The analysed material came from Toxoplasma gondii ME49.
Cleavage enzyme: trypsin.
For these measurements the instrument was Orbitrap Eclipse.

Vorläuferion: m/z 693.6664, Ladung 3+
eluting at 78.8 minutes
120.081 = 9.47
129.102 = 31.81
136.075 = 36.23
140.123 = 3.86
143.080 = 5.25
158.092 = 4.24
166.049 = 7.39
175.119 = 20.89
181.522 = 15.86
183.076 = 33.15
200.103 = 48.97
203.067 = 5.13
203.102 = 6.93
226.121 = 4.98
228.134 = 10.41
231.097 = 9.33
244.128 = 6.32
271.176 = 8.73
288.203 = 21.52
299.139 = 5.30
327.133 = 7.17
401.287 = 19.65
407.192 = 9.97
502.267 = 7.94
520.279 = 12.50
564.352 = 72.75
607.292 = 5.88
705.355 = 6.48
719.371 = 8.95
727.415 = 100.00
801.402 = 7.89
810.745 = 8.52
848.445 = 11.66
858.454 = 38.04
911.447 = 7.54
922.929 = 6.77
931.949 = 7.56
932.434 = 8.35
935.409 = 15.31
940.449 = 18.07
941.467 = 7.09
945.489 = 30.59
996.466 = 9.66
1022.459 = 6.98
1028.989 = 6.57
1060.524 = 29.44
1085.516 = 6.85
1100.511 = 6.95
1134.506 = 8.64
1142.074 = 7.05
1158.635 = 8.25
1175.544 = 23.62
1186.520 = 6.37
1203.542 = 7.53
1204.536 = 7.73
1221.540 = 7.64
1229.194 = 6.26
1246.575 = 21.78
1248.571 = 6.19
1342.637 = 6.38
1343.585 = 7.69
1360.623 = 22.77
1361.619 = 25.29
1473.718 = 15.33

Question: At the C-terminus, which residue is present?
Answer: Arginine, symbol R.

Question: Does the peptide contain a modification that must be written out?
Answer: None to report.

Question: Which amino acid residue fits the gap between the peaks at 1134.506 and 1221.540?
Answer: Peak-to-peak difference 87.034; matches serine (S), residue mass 87.032.

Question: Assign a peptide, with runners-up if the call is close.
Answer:
- AQYDKLNADDSMYYILR: 99%

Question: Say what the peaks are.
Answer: 136.075 -> immonium Y, 158.092 -> y1-NH3, 175.119 -> y1, 183.076 -> b2-NH3, 200.103 -> b2, 203.067 -> int DS, 228.134 -> int LN, 244.128 -> int DK, 271.176 -> y2-NH3, 288.203 -> y2, 299.139 -> int YY-CO, 327.133 -> int YY, 401.287 -> y3, 407.192 -> int YDK, 520.279 -> int YDKL, 564.352 -> y4, 719.371 -> b6, 727.415 -> y5, 801.402 -> y13++, 858.454 -> y6, 940.449 -> y15++, 945.489 -> y7, 1060.524 -> y8, 1134.506 -> b10, 1175.544 -> y9, 1203.542 -> b11-H2O, 1204.536 -> b11-H2O 13C, 1221.540 -> b11, 1246.575 -> y10, 1343.585 -> y11-NH3, 1360.623 -> y11, 1361.619 -> y11 13C, 1473.718 -> y12